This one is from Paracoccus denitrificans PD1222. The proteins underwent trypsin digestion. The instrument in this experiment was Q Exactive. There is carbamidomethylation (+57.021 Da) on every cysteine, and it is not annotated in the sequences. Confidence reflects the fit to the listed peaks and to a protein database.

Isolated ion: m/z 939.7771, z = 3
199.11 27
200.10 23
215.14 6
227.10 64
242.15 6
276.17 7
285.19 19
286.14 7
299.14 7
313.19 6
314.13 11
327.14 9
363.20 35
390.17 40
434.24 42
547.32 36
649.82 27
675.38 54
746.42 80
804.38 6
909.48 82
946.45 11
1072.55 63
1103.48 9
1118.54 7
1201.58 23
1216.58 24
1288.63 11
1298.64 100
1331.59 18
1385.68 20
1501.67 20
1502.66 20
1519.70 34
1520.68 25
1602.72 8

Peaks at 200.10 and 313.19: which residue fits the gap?
The distance between the peaks is 113.09, which fits the residue mass of leucine or isoleucine (L/I), 113.08.

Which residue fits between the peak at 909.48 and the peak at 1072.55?
The residue matching the gap of 163.07 is tyrosine (Y), residue mass 163.06.

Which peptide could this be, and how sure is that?
- AAGLDFYNHNIDTSPEYYAQIASTR - 99%

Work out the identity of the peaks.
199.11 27 PE-CO internal
200.10 23 b(3)+
215.14 6 unassigned
227.10 64 PE internal
242.15 6 QI internal
276.17 7 y(2)+
285.19 19 a(4)+
286.14 7 GLD internal
299.14 7 YY-CO internal
313.19 6 b(4)+
314.13 11 SPE internal
327.14 9 YY internal
363.20 35 y(3)+
390.17 40 PEY internal
434.24 42 y(4)+
547.32 36 y(5)+
649.82 27 y(11)++
675.38 54 y(6)+
746.42 80 y(7)+
804.38 6 unassigned
909.48 82 y(8)+
946.45 11 unassigned
1072.55 63 y(9)+
1103.48 9 b(10)+
1118.54 7 unassigned
1201.58 23 y(10)+
1216.58 24 b(11)+
1288.63 11 unassigned
1298.64 100 y(11)+
1331.59 18 b(12)+
1385.68 20 y(12)+
1501.67 20 b(14)-H2O+
1502.66 20 b(14)-NH3+
1519.70 34 b(14)+
1520.68 25 unassigned
1602.72 8 unassigned

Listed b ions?
b3, b4, b10, b11, b12 and b14.